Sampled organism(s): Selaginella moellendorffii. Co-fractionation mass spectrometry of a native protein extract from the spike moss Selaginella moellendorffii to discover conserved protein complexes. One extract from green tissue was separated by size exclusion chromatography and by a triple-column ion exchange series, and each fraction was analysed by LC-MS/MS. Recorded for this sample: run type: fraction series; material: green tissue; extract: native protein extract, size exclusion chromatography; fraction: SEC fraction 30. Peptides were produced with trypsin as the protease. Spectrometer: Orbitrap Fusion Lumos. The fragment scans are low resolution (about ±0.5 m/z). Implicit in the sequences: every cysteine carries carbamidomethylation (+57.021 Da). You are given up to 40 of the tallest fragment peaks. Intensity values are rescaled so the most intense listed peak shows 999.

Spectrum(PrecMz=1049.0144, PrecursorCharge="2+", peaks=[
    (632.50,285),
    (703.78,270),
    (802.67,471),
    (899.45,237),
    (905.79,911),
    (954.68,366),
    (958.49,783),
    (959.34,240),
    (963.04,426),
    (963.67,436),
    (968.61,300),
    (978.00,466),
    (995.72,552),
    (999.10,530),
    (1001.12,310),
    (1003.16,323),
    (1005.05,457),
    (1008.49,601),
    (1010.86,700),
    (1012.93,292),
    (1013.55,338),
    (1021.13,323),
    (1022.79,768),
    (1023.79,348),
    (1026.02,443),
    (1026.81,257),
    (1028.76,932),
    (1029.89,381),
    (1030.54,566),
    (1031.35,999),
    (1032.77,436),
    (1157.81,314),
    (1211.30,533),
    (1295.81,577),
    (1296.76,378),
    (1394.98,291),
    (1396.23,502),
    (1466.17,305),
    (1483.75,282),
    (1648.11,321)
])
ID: TADGDEGGTHQLIVASINNGK (prob. 90%)
Modifications: none | Monoisotopic mass: 2096.0134 Da | Error: +0.4 ppm | Share of listed intensity explained: 27% | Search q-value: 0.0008 | Precursor neutral mass: 2096.014 Da | Order not shown by the fragments: T1-A2, G4-G8, T9-Q11, S16-K21
Marked peaks: y6 at 632.50, y7 at 703.78, y8 at 802.67, y18++ at 905.79, y19++ at 963.04, y10 at 1028.76, y10 isotope at 1029.89, b13 at 1295.81, b13 isotope at 1296.76, y13 at 1394.98